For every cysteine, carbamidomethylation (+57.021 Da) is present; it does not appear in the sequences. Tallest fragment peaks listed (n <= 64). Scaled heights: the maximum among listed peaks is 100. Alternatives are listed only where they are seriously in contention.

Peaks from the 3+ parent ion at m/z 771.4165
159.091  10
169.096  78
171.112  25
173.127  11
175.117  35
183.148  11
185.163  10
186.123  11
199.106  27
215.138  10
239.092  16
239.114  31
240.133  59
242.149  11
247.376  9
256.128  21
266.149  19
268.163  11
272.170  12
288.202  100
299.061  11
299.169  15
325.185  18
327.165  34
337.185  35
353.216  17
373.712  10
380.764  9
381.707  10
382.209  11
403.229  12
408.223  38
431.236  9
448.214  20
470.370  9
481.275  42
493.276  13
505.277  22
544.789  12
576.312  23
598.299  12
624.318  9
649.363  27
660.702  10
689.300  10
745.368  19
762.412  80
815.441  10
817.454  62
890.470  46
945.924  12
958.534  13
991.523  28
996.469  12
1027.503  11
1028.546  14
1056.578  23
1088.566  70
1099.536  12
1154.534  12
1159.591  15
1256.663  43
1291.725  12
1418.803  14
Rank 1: PAAIQPAPAPAAPAPTGAPVYDLR
Reliability: very strong, 99%
Other possibilities: none in contention
Intensity explained: 70%
Protein: Putative Sulfite reductase, contains SirA-like domain (NITMOv2_0334, A0A0K2G838)
Location: 739-762
Fragment matches: 175.12 [y1], 288.20 [y2], 403.23 [y3], 762.41 [y6], 381.71 [y6(2+)], 890.47 [y8], 991.52 [y9], 1088.57 [y10], 544.79 [y10(2+)], 1256.66 [y12], 169.10 [b2], 240.13 [b3], 353.22 [b4], 481.28 [b5], 649.36 [b7], 817.45 [b9], 1056.58 [b12], 815.44 [y7-18], 408.22 [y7-18(2+)], 1028.55 [y21-17(2+)], 171.11 [int. PT-28], 199.11 [int. PT], 242.15 [int. IQ], 256.13 [int. PTG], 266.15 [int. PAP], 268.16 [int. APV], 325.19 [int. GAPV], 327.17 [int. APTG], 337.19 [int. PAPA], 505.28 [int. PAPAPA]

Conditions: Derived from Nitrospira moscoviensis. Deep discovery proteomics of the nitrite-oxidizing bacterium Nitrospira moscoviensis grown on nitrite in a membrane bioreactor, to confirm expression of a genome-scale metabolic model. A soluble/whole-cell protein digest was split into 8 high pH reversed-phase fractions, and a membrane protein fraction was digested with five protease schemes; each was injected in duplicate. Conditions of this sample: run type: fraction series; strain: M-1; genome: NZ_CP011801.1; material: cells; medium: NOB mineral salts medium with nitrite; setting: membrane bioreactor, steady state; extract: soluble protein fraction, high pH reversed-phase fractionated; fraction: high pH fraction 6. Proteins were digested with trypsin. Recorded on Q Exactive.